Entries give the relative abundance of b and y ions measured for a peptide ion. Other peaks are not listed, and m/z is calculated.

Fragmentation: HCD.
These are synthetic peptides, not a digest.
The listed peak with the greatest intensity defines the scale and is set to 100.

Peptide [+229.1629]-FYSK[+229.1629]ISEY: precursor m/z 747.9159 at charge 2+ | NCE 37
182.081/12 y1
377.239/100 b1
492.800/85 b4^2+
540.302/68 b2
549.342/51 b5^2+
592.858/56 b6^2+
627.334/45 b3
657.379/86 b7^2+
868.498/35 y5
955.530/69 y6
984.592/12 b4
1118.593/84 y7

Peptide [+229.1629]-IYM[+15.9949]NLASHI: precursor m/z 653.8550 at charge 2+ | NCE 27
269.161/7 y2
356.193/5 y3
427.230/1 y4
588.308/9 b8^2+
653.353/7 b3
654.357/100 y6
767.396/1 b4
880.480/1 b5
951.517/3 b6
1038.549/5 b7

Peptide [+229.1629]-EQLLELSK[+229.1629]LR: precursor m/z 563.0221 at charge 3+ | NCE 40
175.119/86 y1
288.203/10 y2
323.234/4 y3^2+
359.213/44 b1
366.750/8 y4^2+
423.292/77 y5^2+
487.271/100 b2
487.813/7 y6^2+
544.355/12 y7^2+
600.355/100 b3
600.898/13 y8^2+
645.461/5 y3
664.927/28 y9^2+
700.432/23 b8^2+
713.440/46 b4
732.493/17 y4
756.974/27 b9^2+
842.482/58 b5
845.577/19 y5
955.566/10 b6
974.620/25 y6
1042.598/6 b7
1087.704/22 y7
1200.788/10 y8
1328.846/3 y9

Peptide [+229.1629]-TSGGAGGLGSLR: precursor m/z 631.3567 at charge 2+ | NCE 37
175.119/100 y1
288.203/9 y2
331.218/39 b1
375.235/3 y3
418.250/16 b2
432.257/8 y4
475.271/8 b3
532.293/14 b4
602.362/5 y6
603.330/26 b5
659.383/13 y7
660.351/18 b6
717.373/92 b7
730.421/8 y8
787.442/14 y9
830.457/31 b8
844.464/30 y10
887.478/34 b9
931.496/70 y11
974.510/48 b10

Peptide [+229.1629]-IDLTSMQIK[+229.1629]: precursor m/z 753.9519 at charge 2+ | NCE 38
343.254/39 b1
376.276/75 y1
458.281/100 b2
489.360/29 y2
571.365/23 b3
617.418/18 y3
672.413/17 b4
748.459/10 y4
759.445/19 b5
835.491/16 y5
890.485/11 b6
936.539/13 y6
1018.544/19 b7
1049.623/12 y7
1131.628/7 b8
1164.650/12 y8

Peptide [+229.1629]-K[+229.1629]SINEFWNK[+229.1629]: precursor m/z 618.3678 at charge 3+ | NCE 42
294.218/15 b1^2+
337.734/44 b2^2+
376.276/55 y1
394.276/22 b3^2+
451.297/61 b4^2+
490.319/80 y2
515.818/100 b5^2+
587.428/18 b1
589.353/31 b6^2+
674.460/10 b2
676.398/45 y3
682.392/3 b7^2+
739.414/5 b8^2+
787.544/5 b3
823.466/19 y4
901.587/10 b4
952.509/6 y5
1030.630/14 b5
1066.552/7 y6
1177.698/7 b6
1179.636/3 y7
1266.668/3 y8
1363.777/1 b7

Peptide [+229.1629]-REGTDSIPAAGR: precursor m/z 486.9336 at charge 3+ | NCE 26
175.119/7 y1
193.639/1 b1^2+
236.137/26 y5^2+
258.161/3 b2^2+
303.178/2 y3
337.195/2 b4^2+
374.215/4 y4
394.709/100 b5^2+
438.225/19 b6^2+
471.267/63 y5
494.767/38 b7^2+
543.293/3 b8^2+
578.812/11 b9^2+
614.330/11 b10^2+
642.841/10 b11^2+
671.383/42 y7
673.383/2 b4
788.410/1 b5
875.442/3 b6
944.480/2 y10
988.526/7 b7

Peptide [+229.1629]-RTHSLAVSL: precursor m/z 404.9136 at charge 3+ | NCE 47
110.071/49 imm. H
132.102/75 y1
193.639/4 b1^2+
219.134/27 y2
244.163/4 b2^2+
312.693/30 b3^2+
356.209/100 b4^2+
386.271/13 b1
389.239/2 y4
412.751/42 b5^2+
448.269/10 b6^2+
487.319/7 b2
624.378/6 b3
711.410/15 b4
824.494/6 b5
895.531/2 b6